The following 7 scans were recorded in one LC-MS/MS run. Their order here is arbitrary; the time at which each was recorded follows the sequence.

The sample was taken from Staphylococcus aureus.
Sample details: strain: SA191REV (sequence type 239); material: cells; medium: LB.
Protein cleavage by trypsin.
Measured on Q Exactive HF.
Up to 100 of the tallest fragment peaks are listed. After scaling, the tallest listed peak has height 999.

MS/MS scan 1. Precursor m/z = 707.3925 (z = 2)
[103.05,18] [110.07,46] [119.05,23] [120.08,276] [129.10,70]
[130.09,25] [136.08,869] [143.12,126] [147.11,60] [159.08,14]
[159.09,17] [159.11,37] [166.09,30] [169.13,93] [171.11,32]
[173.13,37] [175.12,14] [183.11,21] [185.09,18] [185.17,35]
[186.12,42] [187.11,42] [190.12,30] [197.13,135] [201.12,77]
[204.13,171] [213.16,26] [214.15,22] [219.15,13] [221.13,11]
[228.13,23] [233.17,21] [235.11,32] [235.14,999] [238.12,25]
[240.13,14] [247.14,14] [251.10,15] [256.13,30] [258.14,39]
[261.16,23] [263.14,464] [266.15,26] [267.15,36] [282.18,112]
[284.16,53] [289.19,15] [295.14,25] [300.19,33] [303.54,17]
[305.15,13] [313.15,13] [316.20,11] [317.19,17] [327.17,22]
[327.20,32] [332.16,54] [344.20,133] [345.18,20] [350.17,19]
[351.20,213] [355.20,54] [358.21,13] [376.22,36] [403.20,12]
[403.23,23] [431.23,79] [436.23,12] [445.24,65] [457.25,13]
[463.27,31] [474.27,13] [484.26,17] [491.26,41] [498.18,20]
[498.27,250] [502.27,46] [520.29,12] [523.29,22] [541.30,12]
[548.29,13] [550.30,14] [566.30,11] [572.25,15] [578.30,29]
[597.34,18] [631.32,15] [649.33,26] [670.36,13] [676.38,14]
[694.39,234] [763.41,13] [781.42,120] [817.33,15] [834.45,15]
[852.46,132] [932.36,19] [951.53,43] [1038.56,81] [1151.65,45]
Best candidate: YVLSVASPVFFGK (99%)
Matched peaks: a2+ 235.14, Imm-Y 136.08, b2+ 263.14, Imm-F 120.08, y4+ 498.27, y6+ 694.39, y3+ 351.20, y2+ 204.13, int(PV) 197.13, int(PVF) 344.20, y8+ 852.46, int(VA-CO) 143.12, y7+ 781.42, int(VLS-H2O) 282.18, int(PV-CO) 169.13, y10+ 1038.56, int(SPVF) 431.23, int(LS) 201.12, y1-H2O+ 129.10, b4-H2O+ 445.24, y1+ 147.11, int(VASP) 355.20, int(SPV) 284.16, y11+ 1151.65, y9+ 951.53, y2-NH3+ 187.11, y2-H2O+ 186.12, int(PVFF) 491.26, int(SVA) 258.14, int(LS-CO) 173.13, b3+ 376.22, int(FF-CO) 267.15, int(VL-CO) 185.17, int(VLS) 300.19, int(VA) 171.11, int(ASP) 256.13, int(SPV-H2O) 266.15, int(VL) 213.16, int(ASP-H2O) 238.12, int(FF) 295.14, y1-NH3+ 130.09, int(LS-H2O) 183.11, int(SVAS) 345.18, y5+ 597.34, int(SP) 185.09, y8-H2O+ 834.45, int(SVA-H2O) 240.13, int(AS) 159.08, int(VF) 247.14, y7-H2O+ 763.41, int(VF-CO) 219.15, int(PVFFG) 548.29, b3-H2O+ 358.21
Retention time: 98.9 min

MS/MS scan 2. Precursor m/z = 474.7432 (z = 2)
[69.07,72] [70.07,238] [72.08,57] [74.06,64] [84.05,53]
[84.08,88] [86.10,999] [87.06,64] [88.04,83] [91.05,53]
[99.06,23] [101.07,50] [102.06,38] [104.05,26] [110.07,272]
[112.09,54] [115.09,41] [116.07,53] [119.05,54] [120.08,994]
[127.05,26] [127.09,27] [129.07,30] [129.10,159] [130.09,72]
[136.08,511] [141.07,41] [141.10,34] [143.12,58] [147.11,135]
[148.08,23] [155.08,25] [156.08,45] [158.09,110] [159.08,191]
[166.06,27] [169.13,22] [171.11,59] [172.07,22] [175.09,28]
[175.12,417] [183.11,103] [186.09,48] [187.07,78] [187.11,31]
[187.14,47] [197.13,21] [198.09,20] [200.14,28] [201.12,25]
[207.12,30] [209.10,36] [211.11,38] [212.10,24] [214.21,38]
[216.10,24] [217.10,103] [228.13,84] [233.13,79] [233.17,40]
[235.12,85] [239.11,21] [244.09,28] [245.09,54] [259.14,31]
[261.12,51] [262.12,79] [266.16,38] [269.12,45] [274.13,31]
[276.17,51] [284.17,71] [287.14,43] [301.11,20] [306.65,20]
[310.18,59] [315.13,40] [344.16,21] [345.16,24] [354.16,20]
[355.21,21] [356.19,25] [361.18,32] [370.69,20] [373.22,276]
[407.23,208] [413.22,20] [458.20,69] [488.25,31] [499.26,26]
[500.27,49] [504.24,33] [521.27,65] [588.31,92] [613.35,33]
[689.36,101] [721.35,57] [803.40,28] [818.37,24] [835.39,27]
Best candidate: INAENPYK (99%)
Matched peaks: Imm-L/I 86.10, Imm-Y 136.08, Imm-P 70.07, y3+ 407.23, y1-H2O+ 129.10, y1+ 147.11, Imm-K-NH3 84.08, b2+ 228.13, y1-NH3+ 130.09, y4+ 521.27, Imm-N 87.06, y2+ 310.18, y6+ 721.35, Imm-E-H2O 84.05, int(NAE) 315.13, b2-NH3+ 211.11, Imm-E 102.06, y4-NH3+ 504.24, y6++ 361.18, a2+ 200.14, y7+ 835.39, y7-NH3+ 818.37
Retention time: 41.4 min

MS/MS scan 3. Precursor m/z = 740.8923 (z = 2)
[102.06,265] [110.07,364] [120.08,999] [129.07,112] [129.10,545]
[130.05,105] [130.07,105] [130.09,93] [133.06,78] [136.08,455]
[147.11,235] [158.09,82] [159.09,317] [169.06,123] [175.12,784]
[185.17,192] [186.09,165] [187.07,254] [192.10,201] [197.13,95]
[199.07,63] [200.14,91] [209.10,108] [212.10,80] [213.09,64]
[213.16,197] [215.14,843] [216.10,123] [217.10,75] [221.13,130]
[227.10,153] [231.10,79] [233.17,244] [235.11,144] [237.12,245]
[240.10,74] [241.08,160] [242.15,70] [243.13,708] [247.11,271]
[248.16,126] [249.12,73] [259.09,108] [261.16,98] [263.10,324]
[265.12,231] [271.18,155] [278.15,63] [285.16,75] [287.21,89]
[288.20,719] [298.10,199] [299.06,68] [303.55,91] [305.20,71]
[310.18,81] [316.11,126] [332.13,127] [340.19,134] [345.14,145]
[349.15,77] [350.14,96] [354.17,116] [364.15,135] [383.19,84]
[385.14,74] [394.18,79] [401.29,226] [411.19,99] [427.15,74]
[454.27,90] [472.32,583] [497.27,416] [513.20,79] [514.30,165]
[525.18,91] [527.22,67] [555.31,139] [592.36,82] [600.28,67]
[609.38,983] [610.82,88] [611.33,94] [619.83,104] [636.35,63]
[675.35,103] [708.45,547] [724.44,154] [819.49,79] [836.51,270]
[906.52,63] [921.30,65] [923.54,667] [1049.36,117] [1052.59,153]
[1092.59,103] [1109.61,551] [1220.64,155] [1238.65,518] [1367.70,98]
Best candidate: IEEGESQVHALLR (99%)
Matched peaks: y5+ 609.38, a2+ 215.14, y1+ 175.12, y2+ 288.20, b2+ 243.13, y8+ 923.54, y4+ 472.32, y10+ 1109.61, y6+ 708.45, y11+ 1238.65, Imm-H 110.07, y7+ 836.51, Imm-E 102.06, int(EG) 187.07, y3+ 401.29, int(EEG-H2O) 298.10, int(EE-H2O) 241.08, y2-NH3+ 271.18, y11-H2O+ 1220.64, y9+ 1052.59, int(ESQ) 345.14, y10++ 555.31, int(EEG) 316.11, int(SQ) 216.10, int(EG-H2O) 169.06, b3-H2O+ 354.17, int(HA) 209.10, int(EE) 259.09, y11++ 619.83, y12-H2O++ 675.35, y10-NH3+ 1092.59, b4-H2O+ 411.19, y12+ 1367.70, y11-H2O++ M+1 611.33, y11-H2O++ 610.82, y5-NH3+ 592.36, y1-NH3+ 158.09, int(EE-CO) 231.10, y7-NH3+ 819.49, y8-NH3+ 906.52
Retention time: 60.2 min

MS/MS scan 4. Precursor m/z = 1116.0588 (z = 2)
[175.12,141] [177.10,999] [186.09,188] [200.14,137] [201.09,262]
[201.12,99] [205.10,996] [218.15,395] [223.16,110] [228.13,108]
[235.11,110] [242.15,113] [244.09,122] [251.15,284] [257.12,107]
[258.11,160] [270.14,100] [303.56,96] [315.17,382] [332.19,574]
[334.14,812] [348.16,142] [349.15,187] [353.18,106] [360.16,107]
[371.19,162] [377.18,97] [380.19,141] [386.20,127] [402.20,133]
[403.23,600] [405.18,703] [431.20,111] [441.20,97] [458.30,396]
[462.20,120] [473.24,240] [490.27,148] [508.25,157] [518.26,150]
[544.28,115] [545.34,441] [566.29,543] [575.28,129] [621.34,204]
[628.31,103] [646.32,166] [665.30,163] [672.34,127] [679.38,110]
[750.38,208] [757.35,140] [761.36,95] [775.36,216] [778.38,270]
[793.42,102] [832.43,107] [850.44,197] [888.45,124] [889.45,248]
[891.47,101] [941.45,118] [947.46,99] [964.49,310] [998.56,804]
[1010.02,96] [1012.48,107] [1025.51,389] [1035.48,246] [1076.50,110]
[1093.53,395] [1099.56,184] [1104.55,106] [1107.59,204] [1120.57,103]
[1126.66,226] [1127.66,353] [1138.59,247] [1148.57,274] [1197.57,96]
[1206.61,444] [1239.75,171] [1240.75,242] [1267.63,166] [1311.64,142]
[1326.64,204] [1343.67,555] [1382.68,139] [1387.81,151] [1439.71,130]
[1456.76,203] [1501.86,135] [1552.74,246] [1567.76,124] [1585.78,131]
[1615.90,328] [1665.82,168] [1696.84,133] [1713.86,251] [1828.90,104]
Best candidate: GFEALGAEIHLENGNIYANAK (99%)
Matched peaks: a2+ 177.10, b2+ 205.10, b3+ 334.14, b4+ 405.18, y4+ 403.23, y3+ 332.19, y12+ 1343.67, y5+ 566.29, y11+ 1206.61, y2+ 218.15, y10+ 1093.53, b10+ 1025.51, y3-NH3+ 315.17, y9+ 964.49, int(IH) 251.15, int(EA) 201.09, y16+ 1713.86, b11+ 1138.59, b15+ 1552.74, b8+ 775.36, y12-NH3+ 1326.64, y13+ 1456.76, y8+ 850.44, int(AN) 186.09, int(YAN) 349.15, b16+ 1665.82, b7+ 646.32, b12+ 1267.63, int(EALG) 371.19, int(GAE) 258.11, b5+ 518.26, a5+ 490.27, int(FEA) 348.16, int(EIH) 380.19, b8-H2O+ 757.35, y2-H2O+ 200.14, y16-NH3+ 1696.84, y14+ 1585.78, b6+ 575.28, y12++ 672.34, y4-NH3+ 386.20, b9+ 888.45, int(EN) 244.09, b18-H2O++ 941.45, int(ALG) 242.15, y6+ 679.38, int(IH-CO) 223.16, int(YA) 235.11, y10-NH3+ 1076.50, int(NI) 228.13, int(ANA) 257.12, b17+ 1828.90, b7-H2O+ 628.31, b11-H2O+ 1120.57, y7+ 793.42, y9-NH3+ 947.46, y2-NH3+ 201.12, a4+ 377.18
Retention time: 85.4 min

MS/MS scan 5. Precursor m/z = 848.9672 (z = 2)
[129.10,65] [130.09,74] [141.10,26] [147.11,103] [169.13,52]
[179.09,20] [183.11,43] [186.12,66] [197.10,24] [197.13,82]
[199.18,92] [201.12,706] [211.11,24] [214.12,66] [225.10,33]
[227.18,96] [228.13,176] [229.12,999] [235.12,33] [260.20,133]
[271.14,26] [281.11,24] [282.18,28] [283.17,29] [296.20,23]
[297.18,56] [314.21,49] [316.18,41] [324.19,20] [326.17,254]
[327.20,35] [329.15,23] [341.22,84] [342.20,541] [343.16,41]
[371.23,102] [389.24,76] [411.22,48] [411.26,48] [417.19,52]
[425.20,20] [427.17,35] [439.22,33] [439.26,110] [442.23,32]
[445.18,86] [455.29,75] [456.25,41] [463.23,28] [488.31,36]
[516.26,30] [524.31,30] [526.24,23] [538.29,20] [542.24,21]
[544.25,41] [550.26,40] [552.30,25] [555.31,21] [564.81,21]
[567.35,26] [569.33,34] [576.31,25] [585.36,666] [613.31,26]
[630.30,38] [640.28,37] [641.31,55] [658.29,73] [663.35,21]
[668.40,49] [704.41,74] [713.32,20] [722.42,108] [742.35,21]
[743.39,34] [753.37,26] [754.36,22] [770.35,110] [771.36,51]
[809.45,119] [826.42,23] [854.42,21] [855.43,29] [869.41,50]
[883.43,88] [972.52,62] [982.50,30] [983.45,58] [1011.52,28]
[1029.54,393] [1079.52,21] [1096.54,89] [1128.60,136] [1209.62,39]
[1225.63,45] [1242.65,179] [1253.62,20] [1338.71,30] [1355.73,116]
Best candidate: DLILNVGYSHPVEIK (99%)
Matched peaks: b2+ 229.12, a2+ 201.12, y5+ 585.36, b3+ 342.20, y9+ 1029.54, int(PVE) 326.17, y11+ 1242.65, int(LN) 228.13, y10+ 1128.60, y2+ 260.20, y7+ 809.45, y12+ 1355.73, int(PVEI) 439.26, y6+ 722.42, y1+ 147.11, y3-H2O+ 371.23, int(LI) 227.18, int(LI-CO) 199.18, int(GYSH) 445.18, int(ILN) 341.22, int(PV) 197.13, y3+ 389.24, b4+ 455.29, y6-H2O+ 704.41, y1-NH3+ 130.09, int(NV-CO) 186.12, int(NV) 214.12, y1-H2O+ 129.10, y8+ 972.52, int(PV-CO) 169.13, a3+ 314.21, b6+ 668.40, y11-NH3+ 1225.63, b11+ 1209.62, y4+ 488.31, int(LNV) 327.20, b5+ 569.33, int(SH) 225.10, int(HP) 235.12, y12-NH3+ 1338.71, y9-H2O+ 1011.52, int(HPVE) 463.23, y5-H2O+ 567.35, y11-NH3++ 613.31, int(NVG) 271.14, b5-NH3+ 552.30, int(SH-CO) 197.10, b2-H2O+ 211.11, y10++ 564.81, b3-H2O+ 324.19
Retention time: 83.4 min

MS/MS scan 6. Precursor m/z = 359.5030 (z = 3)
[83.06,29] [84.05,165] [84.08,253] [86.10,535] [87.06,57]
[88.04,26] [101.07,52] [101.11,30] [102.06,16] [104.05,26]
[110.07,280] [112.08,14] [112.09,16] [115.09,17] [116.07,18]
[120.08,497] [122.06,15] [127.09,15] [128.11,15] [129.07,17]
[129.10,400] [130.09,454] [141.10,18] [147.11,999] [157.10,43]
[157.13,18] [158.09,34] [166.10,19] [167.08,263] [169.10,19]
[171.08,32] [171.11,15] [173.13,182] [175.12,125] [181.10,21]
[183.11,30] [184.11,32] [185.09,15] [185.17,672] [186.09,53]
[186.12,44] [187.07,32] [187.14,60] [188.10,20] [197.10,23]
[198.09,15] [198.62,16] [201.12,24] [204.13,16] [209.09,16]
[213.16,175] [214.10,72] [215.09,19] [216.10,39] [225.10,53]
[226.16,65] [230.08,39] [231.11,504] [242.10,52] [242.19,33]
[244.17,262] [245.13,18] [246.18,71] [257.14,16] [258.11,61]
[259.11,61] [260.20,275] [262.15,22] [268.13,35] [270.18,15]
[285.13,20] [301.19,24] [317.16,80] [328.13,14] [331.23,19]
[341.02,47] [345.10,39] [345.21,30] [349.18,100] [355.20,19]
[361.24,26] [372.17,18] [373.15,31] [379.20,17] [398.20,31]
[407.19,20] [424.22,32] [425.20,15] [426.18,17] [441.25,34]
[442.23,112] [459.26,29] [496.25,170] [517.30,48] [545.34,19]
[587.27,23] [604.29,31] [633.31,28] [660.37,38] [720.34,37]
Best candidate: QMPSHFSSR (99%)
Matched peaks: Imm-F 120.08, Imm-H 110.07, y4+ 496.25, Imm-Q-NH3 84.05, y1+ 175.12, y3+ 349.18, y5++ 317.16, a1+ 101.07, b2-H2O+ 242.10, y6+ 720.34, y1-NH3+ 158.09, y5+ 633.31, Imm-M 104.05, y2+ 262.15, y2-NH3+ 245.13, b4-H2O+ 426.18, Imm-R-NH3 112.09
Retention time: 37.7 min

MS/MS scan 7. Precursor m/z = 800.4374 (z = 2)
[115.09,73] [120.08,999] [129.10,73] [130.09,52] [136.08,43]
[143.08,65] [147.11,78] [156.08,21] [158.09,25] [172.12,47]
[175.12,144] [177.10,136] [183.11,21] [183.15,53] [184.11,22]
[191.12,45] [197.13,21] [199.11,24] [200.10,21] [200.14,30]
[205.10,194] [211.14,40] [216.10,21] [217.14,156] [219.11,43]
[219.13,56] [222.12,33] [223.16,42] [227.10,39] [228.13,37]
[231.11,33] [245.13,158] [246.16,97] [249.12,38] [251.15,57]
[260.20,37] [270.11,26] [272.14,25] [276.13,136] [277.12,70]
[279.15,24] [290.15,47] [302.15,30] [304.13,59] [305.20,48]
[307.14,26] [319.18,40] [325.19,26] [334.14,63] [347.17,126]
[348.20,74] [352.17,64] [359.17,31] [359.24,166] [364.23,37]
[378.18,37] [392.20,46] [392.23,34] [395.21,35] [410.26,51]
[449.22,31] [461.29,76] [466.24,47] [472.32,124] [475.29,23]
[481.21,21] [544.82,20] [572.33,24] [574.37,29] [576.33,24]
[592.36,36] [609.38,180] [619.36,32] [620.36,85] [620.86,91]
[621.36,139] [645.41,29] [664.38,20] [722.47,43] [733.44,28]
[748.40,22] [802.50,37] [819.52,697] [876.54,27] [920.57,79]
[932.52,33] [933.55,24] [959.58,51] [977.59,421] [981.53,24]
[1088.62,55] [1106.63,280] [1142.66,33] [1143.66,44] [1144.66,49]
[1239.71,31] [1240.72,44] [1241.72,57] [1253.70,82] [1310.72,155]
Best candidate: AAFGFEGTPIHIIAR (99%)
Matched peaks: Imm-F 120.08, y7+ 819.52, y9+ 977.59, y10+ 1106.63, int(FG) 205.10, y5+ 609.38, y3+ 359.24, y12+ 1310.72, y1+ 175.12, int(AFG) 276.13, int(FG-CO) 177.10, b4+ 347.17, y4+ 472.32, y2+ 246.16, y11+ 1253.70, y8+ 920.57, int(PIHI) 461.29, int(PIH) 348.20, a2+ 115.09, int(FE) 277.12, b2+ 143.08, int(FGF) 352.17, int(GFE) 334.14, int(IH) 251.15, y10-H2O+ 1088.62, int(PI-CO) 183.15, y7++ 410.26, y9-H2O+ 959.58, b3+ 290.15, int(AF-CO) 191.12, int(AF) 219.11, y6+ 722.47, int(IH-CO) 223.16, int(PI) 211.14, a4+ 319.18, int(FE-CO) 249.12, int(IHI) 364.23, y7-NH3+ 802.50, y5-NH3+ 592.36, int(PIHII) 574.37, int(PIHIIA) 645.41, y1-NH3+ 158.09, b3-H2O+ 272.14, int(TP) 199.11, int(FGFE) 481.21, y10-H2O++ 544.82
Retention time: 86.6 min